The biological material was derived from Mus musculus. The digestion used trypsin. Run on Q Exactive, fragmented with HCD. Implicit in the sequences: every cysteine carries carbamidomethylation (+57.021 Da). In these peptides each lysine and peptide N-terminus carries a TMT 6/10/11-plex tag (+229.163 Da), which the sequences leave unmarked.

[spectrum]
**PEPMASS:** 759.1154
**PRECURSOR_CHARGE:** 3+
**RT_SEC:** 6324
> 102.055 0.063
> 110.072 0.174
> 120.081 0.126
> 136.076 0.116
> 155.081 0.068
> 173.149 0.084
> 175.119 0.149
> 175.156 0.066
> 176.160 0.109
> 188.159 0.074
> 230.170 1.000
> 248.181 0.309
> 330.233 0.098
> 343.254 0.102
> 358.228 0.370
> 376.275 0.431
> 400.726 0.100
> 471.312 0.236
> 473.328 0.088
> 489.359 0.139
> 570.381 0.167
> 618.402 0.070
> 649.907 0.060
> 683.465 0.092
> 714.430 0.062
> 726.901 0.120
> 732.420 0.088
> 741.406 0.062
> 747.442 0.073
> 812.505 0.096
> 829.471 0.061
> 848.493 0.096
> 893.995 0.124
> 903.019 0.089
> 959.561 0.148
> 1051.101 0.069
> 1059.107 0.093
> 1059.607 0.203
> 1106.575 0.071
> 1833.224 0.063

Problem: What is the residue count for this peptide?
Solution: 13 residues long.

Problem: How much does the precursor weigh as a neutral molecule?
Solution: Subtract 1.00728 from the m/z and multiply the result by 3: 2274.324 Da.

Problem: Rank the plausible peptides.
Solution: QIVLEKEETEELK
How sure: very strong
Competing matches: none found

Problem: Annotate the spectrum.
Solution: 102.055 (immonium E) | 230.170 (tag ion) | 330.233 (a1) | 358.228 (b1) | 376.275 (y1) | 471.312 (b2) | 489.359 (y2) | 570.381 (b3) | 618.402 (y3) | 649.907 (b7²⁺) | 683.465 (b4) | 714.430 (b8²⁺) | 732.420 (y8²⁺) | 747.442 (y4) | 812.505 (b5) | 829.471 (b10²⁺) | 848.493 (y5) | 893.995 (b11²⁺) | 903.019 (y11²⁺) | 959.561 (y12²⁺) | 1106.575 (y7)

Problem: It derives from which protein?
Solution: X-ray repair cross-complementing protein 6 (Xrcc6, P23475), residues 324 to 336.

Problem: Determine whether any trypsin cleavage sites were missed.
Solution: Cleavage was missed after K6, for a total of 1.

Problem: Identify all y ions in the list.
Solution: y1, y2, y3, y4, y5, y7, y8, y11 and y12.